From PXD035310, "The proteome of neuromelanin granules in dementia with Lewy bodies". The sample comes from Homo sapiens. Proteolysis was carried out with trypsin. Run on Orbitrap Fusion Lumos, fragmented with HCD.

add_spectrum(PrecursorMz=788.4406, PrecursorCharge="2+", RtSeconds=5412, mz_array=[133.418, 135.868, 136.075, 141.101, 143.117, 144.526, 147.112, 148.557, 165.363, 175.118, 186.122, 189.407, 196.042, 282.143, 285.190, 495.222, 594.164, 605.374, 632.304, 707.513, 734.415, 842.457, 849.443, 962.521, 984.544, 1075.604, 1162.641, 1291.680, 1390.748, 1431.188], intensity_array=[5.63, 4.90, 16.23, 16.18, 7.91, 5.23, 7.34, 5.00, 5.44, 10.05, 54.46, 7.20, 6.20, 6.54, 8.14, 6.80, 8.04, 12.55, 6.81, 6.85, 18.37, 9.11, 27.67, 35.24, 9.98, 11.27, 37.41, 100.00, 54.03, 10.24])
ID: [Carbamidomethyl]-KVESLLDELAFVR (likely) or K[Carbamidomethyl]VESLLDELAFVR (unlikely)
Taxon: Homo sapiens
Measured neutral mass: 1574.867 Da
Assigned peaks (best match):
mz,ion
1291.680,y11
186.122,b1
1390.748,y12
1162.641,y10
962.521,y8
849.443,y7
734.415,y6
605.374,y5
1075.604,y9
175.118,y1
842.457,b7
285.190,b2